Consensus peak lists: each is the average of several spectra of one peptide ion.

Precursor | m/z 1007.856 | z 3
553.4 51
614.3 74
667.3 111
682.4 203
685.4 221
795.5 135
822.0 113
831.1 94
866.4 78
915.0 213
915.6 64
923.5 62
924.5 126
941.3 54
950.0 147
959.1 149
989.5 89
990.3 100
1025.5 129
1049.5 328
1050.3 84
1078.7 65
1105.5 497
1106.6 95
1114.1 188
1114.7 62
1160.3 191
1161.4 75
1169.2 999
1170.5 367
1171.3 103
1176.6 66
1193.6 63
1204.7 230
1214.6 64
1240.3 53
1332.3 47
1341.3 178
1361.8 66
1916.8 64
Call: VETAAAAAPAATPAPAPAQTSAPAAALPDEPPK, fairly confident
Mods: none; Intensity explained: 88%
Peak assignments: 682.4 -> y6+ | 795.5 -> y7+ | 1105.5 -> y11+ | 553.4 -> y11++ | 1176.6 -> y12+ | 831.1 -> y17++ | 915.0 -> y19++ | 1049.5 -> y22++ | 1169.2 -> y25++ | 1204.7 -> y26++ | 1240.3 -> y27++ | 614.3 -> b7+ | 685.4 -> b8+ | 924.5 -> b11+ | 1025.5 -> b12+ | 1193.6 -> b14+ | 1361.8 -> b16+ | 923.5 -> b21++ | 959.1 -> b22++ | 1078.7 -> b25++ | 1114.1 -> b26++ | 1170.5 -> b27++ | 1341.3 -> b30++ | 822.0 -> y17-H2O++ | 990.3 -> y21-H2O++ | 1160.3 -> y25-H2O++ | 667.3 -> b8-H2O+ | 950.0 -> b22-H2O++ | 1332.3 -> b30-H2O++ | 1106.6 -> y11+ isotope

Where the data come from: organism=Schizosaccharomyces pombe. Fragmentation was carried out by CID. MS2 resolution: low (0.5 m/z tolerance).